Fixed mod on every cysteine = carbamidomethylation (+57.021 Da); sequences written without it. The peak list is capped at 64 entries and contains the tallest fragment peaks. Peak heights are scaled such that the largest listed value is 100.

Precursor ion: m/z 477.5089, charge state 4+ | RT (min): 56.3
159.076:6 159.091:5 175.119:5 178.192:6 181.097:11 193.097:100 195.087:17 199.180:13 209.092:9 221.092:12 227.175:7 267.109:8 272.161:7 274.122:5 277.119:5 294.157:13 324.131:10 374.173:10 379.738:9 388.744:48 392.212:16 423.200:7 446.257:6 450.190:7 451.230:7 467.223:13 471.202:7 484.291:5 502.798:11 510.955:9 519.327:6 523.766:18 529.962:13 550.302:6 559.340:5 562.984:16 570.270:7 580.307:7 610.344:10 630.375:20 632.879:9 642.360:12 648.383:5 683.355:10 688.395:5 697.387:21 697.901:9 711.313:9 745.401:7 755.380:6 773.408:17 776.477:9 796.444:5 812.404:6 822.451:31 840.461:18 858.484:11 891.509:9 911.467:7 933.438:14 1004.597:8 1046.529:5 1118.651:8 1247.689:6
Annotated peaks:
- 519.327: y4
- 776.477: y6 +TR
- 388.744: y6^2+
- 891.509: y7 +D
- 446.257: y7^2+
- 1004.597: y8 +L
- 502.798: y8^2+
- 559.340: y9^2+ +I
- 632.879: y10^2+ +F
- 697.387: y11^2+ +E
- 510.955: y12^3+ +H
- 529.962: y13^3+ +G
- 562.984: y14^3+ +V
- 221.092: b2 +GY
- 379.738: y6-18^2+
- 688.395: y11-18^2+
- 193.097: a2
- 294.157: int. VGH
- 324.131: int. GHE
- 423.200: int. VGHE
- 471.202: int. GHEF
Plausible peptides:
- GYVGHEFILDTRPFKK (confidence 0.99)
PTMs: none; Elemental formula: C90H135N23O23; Calculated mass: 1906.0101 Da; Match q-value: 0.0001; Source protein: Glycine dehydrogenase (decarboxylating), mitochondrial (GLDC, P23378); Residues: 857-872; Measured neutral mass: 1906.006 Da; Stretches of unproven order: G1-Y2, T11-R12, P13-K16

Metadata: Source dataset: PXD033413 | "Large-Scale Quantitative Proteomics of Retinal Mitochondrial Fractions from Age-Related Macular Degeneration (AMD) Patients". The biological source of the sample is Homo sapiens. Recorded for this sample: material: retinal pigment epithelium, organelle-enriched fraction; clinical group: no AMD (Minnesota Grading System stage 1). Digestion was done with trypsin. Instrument used: Orbitrap Fusion Lumos.